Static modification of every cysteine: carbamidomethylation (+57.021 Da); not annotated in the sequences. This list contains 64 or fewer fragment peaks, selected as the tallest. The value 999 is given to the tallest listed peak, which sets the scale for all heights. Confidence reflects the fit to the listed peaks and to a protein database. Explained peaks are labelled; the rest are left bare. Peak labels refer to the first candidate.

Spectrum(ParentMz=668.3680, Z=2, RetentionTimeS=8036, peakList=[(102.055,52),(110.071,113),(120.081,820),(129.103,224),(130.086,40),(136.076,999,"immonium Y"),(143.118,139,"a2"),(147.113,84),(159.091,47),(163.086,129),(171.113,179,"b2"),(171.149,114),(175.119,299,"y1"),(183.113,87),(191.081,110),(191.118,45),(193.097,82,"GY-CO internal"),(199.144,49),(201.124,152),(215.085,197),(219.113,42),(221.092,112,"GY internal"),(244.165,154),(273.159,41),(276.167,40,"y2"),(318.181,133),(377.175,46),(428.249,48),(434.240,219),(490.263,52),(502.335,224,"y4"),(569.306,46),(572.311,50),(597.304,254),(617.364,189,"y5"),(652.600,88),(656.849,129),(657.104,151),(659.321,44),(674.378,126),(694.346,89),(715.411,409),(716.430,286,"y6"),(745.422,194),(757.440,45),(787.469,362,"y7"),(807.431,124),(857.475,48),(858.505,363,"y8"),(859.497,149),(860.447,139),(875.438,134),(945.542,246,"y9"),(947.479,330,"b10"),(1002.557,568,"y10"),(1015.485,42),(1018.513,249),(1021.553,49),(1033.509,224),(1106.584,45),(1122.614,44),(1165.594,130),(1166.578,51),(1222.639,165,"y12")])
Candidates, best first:
1) LGYGSAAVDLLTR - confident
Theoretical neutral mass: 1334.7194 Da; Matched intensity: 43%; Bond coverage: 12 of 12; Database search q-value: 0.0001; Precursor neutral mass: 1334.721 Da; Stretches of unproven order: none

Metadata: Cleavage enzyme: trypsin. The spectra were recorded on Q Exactive.